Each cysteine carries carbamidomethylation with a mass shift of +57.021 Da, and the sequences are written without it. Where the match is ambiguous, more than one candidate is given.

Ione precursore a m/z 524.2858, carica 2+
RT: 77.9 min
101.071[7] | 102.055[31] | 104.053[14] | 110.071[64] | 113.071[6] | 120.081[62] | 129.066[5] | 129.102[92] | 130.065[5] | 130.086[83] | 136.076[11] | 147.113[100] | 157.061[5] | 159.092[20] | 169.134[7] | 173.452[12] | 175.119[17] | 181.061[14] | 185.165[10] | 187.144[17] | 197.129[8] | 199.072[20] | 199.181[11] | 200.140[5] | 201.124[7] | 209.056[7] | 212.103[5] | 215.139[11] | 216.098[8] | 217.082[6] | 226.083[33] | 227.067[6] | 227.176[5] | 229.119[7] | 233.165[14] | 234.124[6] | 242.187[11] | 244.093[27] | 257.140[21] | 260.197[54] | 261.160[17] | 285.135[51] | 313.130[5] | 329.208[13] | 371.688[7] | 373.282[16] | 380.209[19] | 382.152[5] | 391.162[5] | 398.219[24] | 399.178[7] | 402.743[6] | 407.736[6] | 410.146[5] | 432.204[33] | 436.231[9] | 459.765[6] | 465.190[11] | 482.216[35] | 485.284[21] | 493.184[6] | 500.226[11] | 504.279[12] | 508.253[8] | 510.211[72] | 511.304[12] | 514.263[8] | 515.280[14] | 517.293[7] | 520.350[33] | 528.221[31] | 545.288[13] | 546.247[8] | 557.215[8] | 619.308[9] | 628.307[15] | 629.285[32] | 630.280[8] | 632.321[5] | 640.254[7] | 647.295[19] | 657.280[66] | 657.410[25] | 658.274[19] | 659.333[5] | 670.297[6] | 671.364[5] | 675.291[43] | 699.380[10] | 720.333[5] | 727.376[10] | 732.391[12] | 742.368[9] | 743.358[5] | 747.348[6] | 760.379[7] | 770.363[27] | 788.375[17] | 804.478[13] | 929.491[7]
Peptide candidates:
1) ENFHFILK [99%]
PTMs: none; Theoretical neutral mass: 1046.5549 Da; Bonds covered: 7 of 7; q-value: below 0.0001; Order not fixed by the main ion series: none
Peak assignments:
- y1, 147.113
- y2, 260.197
- y3, 373.282
- y4, 520.350
- y5, 657.410
- y5++, 329.208
- y6, 804.478
- y6++, 402.743
- y7++, 459.765
- b2, 244.093
- b3, 391.162
- b4, 528.221
- b5, 675.291
- b6, 788.375
- y1-H2O, 129.102
- y1-NH3, 130.086
- y2-H2O, 242.187
- b2-H2O, 226.083
- b2-NH3, 227.067
- b4-H2O, 510.211
- b5-H2O, 657.280
- b6-H2O, 770.363
- a1, 102.055
- a2, 216.098
- a4, 500.226
- a5, 647.295
- a6, 760.379
- precursor-H2O++, 515.280
- internal-IL-CO, 199.181
- internal-IL, 227.176
- internal-FI-CO, 233.165
- internal-FH-CO, 257.140
- internal-FI, 261.160
- internal-FH, 285.135
- internal-HFI, 398.219
- internal-NFH, 399.178
- internal-FHF, 432.204
- internal-HFIL, 511.304
- internal-FHFI, 545.288
- internal-NFHF, 546.247
- H immonium, 110.071
- F immonium, 120.081

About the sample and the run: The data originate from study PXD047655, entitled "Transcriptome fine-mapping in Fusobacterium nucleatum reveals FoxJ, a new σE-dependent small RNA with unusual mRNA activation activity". The origin of the sample is Fusobacterium nucleatum subsp. nucleatum ATCC 23726. The digest was prepared with trypsin. The instrument was Orbitrap Fusion, and the fragmentation method was HCD.